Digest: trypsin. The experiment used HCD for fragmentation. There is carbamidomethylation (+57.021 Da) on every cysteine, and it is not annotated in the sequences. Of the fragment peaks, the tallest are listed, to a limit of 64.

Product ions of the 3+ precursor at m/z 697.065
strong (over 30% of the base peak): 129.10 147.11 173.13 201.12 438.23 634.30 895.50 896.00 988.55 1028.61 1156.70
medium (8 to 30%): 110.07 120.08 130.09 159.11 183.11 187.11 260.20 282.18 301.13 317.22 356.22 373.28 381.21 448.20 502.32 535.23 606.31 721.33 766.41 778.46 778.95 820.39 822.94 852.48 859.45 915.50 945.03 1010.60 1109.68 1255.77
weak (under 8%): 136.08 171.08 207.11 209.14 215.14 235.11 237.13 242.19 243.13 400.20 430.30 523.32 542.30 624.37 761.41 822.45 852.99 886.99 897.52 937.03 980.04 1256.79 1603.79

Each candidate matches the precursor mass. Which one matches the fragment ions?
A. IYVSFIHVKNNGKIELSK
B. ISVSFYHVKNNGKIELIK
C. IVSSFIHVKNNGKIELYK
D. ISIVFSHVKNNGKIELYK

B: ISVSFYHVKNNGKIELIK.

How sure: confident, 99%
Assignments:
- 147.11: y1 +K
- 260.20: y2 +I
- 373.28: y3 +L
- 502.32: y4 +E
- 1028.61: y9
- 1156.70: y10 +K
- 1255.77: y11 +V
- 778.46: y13^2 +YH
- 895.50: y15^2 +SF
- 945.03: y16^2 +V
- 988.55: y17^2 +S
- 201.12: b2 +IS
- 915.50: b16^2
- 129.10: y1-H2O
- 130.09: y1-NH3
- 242.19: y2-H2O
- 1010.60: y9-H2O
- 886.99: y15-NH3^2
- 980.04: y17-NH3^2
- 183.11: b2-H2O
- 282.18: b3-H2O
- 173.13: a2
- 159.11: SV-CO internal
- 187.11: SV internal
- 207.11: SF-CO internal
- 209.14: HV-CO internal
- 215.14: IE-CO internal
- 235.11: SF internal
- 237.13: HV internal
- 243.13: IE internal
- 301.13: YH internal
- 356.22: IEL internal
- 400.20: YHV internal
- 448.20: FYH internal
- 535.23: SFYH internal
- 110.07: imm. H
- 120.08: imm. F
- 136.08: imm. Y
- 896.00: y15^2 isotope